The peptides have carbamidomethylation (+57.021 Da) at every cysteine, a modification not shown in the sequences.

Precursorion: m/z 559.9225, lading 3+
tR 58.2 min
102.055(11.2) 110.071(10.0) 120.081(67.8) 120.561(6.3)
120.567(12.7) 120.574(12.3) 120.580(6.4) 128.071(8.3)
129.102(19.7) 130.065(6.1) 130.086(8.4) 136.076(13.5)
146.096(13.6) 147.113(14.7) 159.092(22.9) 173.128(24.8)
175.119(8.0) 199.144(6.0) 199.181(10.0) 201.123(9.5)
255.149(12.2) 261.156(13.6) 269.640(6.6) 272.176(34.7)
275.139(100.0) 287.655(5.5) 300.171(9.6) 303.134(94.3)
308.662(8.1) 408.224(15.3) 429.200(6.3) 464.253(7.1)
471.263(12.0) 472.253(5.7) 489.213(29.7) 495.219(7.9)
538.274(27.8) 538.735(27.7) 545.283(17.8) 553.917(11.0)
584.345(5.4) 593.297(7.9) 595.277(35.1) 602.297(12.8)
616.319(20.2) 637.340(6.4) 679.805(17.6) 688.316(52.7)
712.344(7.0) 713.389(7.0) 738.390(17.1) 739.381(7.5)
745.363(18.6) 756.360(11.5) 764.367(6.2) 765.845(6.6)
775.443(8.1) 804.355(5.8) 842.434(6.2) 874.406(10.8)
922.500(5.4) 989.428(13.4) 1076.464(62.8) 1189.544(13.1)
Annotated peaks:
imm. E	102.055
imm. H	110.071
imm. F	120.081
y(1)-H2O	129.102
y(1)-NH3	130.086
a(1)	146.096
y(1)	147.113
imm. W	159.092
LS-CO internal	173.128
LS internal	201.123
y(2)	261.156
WL-CO internal	272.176
a(2)	275.139
WL internal	300.171
b(2)	303.134
y(5)²⁺	308.662
y(3)	408.224
b(3)	489.213
y(8)²⁺	495.219
y(9)²⁺	538.735
y(4)	545.283
precursor-H2O³⁺	553.917
y(10)²⁺	595.277
b(4)	602.297
y(5)	616.319
y(11)-NH3²⁺	679.805
y(11)²⁺	688.316
y(6)	745.363
b(6)	804.355
y(7)	874.406
y(8)	989.428
y(9)	1076.464
y(10)	1189.544
Peptide call: [+26.0157]-FEWLSDEEAHFNK (0.60)

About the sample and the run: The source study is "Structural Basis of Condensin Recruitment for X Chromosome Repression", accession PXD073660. The sample is from Caenorhabditis elegans. Recorded for this sample: treatment: BS3 cross-linking; dose: 0.5 mM BS3; extract: in-gel trypsin digest of cross-linked bands. Digestion: trypsin. Spectra from Orbitrap Ascend.